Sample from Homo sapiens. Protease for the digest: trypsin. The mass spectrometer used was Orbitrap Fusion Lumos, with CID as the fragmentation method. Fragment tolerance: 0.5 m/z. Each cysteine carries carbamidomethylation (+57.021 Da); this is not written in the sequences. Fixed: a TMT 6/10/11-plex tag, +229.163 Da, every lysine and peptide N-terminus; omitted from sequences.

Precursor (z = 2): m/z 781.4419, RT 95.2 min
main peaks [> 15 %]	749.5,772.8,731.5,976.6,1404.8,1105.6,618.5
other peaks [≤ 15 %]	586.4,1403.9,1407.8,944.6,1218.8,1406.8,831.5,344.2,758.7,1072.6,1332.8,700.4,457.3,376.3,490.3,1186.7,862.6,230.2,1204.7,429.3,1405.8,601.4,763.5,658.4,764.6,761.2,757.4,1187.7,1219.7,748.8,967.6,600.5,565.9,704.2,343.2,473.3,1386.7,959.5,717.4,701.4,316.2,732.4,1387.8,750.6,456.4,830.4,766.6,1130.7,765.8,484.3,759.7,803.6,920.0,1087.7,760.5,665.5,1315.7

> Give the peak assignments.
  376.3 y1
  490.3 y2
  618.5 y3
  731.5 y4
  862.6 y5
  976.6 y6
  1105.6 y7
  1218.8 y8
  344.2 b1
  457.3 b2
  586.4 b3
  700.4 b4
  831.5 b5
  944.6 b6
  1072.6 b7
  1186.7 b8
  473.3 y2-17
  600.5 y3-18
  959.5 y6-17
  1087.7 y7-18
  316.2 a1
  429.3 a2
  803.6 a5
  772.8 prec-18^2
  701.4 b4 13C
  732.4 y4 13C
  1187.7 b8 13C
  1219.7 y8 13C

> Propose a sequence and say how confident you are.
1) NIENMLQNK [99%]

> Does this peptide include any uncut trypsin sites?
No, none.

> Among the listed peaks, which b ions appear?
b1, b2, b3, b4, b5, b6, b7 and b8.